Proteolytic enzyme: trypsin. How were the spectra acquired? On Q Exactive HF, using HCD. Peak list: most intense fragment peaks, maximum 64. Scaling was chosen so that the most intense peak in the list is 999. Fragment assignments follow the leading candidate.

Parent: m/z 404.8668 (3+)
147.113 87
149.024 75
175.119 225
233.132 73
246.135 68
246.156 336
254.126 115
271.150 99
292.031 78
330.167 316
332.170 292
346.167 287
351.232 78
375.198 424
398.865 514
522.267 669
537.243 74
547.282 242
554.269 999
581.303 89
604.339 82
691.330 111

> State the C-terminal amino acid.
That is arginine (R).

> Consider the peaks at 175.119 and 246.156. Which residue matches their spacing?
Spacing 71.037 -> alanine (A), residue mass 71.037.

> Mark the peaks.
175.119	y1
246.156	y2
375.198	y3
522.267	y4
330.167	y5++
271.150	b2
554.269	b5
691.330	b6
346.167	b6++
254.126	b2-NH3
537.243	b5-NH3
398.865	p-H2O+++

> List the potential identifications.
  NRPADHFEAR, probability 99%

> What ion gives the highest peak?
For m/z 554.269, the assignment is b5: the first 5 residues (NRPAD), charge 1+.

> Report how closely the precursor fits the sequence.
The theoretical value, m/z 404.8671, yields a relative error of -0.8 ppm.